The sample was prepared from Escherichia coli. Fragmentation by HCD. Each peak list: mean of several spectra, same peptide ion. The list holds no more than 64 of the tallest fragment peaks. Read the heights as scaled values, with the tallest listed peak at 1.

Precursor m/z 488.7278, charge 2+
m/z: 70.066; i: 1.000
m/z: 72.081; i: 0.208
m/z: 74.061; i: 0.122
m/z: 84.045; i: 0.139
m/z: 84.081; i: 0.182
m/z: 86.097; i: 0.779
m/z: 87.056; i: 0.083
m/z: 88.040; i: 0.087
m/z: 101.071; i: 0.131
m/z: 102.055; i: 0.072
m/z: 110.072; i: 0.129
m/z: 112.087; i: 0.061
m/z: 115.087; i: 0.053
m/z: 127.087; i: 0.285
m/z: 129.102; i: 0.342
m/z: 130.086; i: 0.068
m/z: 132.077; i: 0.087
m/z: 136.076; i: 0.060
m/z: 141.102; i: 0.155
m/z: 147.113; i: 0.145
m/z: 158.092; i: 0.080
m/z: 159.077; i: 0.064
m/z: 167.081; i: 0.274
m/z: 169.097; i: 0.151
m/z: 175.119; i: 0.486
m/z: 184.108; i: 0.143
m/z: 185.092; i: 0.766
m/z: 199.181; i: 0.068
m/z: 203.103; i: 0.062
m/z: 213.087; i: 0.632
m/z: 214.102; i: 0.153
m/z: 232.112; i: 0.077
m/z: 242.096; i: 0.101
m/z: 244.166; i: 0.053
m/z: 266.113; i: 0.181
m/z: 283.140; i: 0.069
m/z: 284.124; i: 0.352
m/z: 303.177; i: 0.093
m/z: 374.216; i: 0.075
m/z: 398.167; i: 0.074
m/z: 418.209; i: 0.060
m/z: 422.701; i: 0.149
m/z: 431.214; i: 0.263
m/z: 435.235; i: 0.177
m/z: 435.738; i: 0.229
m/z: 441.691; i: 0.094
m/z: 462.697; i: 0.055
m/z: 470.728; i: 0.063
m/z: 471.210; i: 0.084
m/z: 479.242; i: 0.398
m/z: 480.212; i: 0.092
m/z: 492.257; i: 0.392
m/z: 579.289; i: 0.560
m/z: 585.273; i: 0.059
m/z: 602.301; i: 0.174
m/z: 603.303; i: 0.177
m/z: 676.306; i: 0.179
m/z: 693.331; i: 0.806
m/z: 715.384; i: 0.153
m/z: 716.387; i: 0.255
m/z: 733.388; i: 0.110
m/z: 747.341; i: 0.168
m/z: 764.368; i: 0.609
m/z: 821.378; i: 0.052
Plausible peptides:
- DPANSGPYR (prob. 0.99)
Calculated monoisotopic mass: 975.4410 Da | Matched intensity: 57% | Backbone bonds with an ion: 7 of 8 | Protein match: Ferrichrome outer membrane transporter/phage receptor (fhuA, P06971) | Species: Escherichia coli
Ions assigned: 175.12 = y1+, 435.24 = y3+, 492.26 = y4+, 579.29 = y5+, 693.33 = y6+, 764.37 = y7+, 431.21 = y8++, 213.09 = b2+, 284.12 = b3+, 398.17 = b4+, 158.09 = y1-NH3+, 418.21 = y3-NH3+, 676.31 = y6-NH3+, 747.34 = y7-NH3+, 422.70 = y8-NH3++, 266.11 = b3-H2O+, 88.04 = a1+, 185.09 = a2+, 480.21 = prec-NH3++, 141.10 = internal-PA-CO, 169.10 = internal-PA, 283.14 = internal-PAN, 70.07 = immonium P, 87.06 = immonium N, 112.09 = immonium R-NH3, 136.08 = immonium Y